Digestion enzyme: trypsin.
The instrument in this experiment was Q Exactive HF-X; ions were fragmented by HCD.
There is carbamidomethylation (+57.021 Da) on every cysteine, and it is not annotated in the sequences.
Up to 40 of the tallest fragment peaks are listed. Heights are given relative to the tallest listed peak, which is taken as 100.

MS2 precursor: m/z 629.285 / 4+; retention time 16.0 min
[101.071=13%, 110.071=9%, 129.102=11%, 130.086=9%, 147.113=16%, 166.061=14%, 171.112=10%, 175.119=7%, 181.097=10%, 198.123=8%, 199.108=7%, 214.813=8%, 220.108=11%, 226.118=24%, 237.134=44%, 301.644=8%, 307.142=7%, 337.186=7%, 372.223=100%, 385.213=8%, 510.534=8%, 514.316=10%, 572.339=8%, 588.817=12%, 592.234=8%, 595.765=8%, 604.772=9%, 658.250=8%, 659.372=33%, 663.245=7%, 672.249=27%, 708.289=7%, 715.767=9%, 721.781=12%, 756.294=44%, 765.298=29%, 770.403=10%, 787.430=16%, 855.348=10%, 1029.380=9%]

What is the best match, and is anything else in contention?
{"VHCNM(+15.99)ETGHTCVSPTQSSIPQK": "very high"}

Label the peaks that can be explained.
147.113 = y1+, 372.223 = y3+, 572.339 = y5+, 659.372 = y6+, 787.430 = y7+, 237.134 = b2+, 592.234 = b10++, 672.249 = b11++, 721.781 = b12++, 765.298 = b13++, 510.534 = b13+++, 129.102 = y1-H2O+, 130.086 = y1-NH3+, 770.403 = y7-NH3+, 385.213 = y7-H2O++, 663.245 = b11-H2O++, 756.294 = b13-H2O++, 855.348 = b15-H2O++, 171.112 = internal-PT-CO, 181.097 = internal-PT-H2O, 198.123 = internal-PQ-CO, 199.108 = internal-PT, 226.118 = internal-PQ, 101.071 = imm(Q), 110.071 = imm(H)

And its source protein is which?
Collagen alpha-1(II) chain (col1a1.L, A0A1L8ESC0), residues 1274 to 1295.

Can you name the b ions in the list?
b2, b10, b11, b12 and b13.

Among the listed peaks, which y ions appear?
y1, y3, y5, y6 and y7.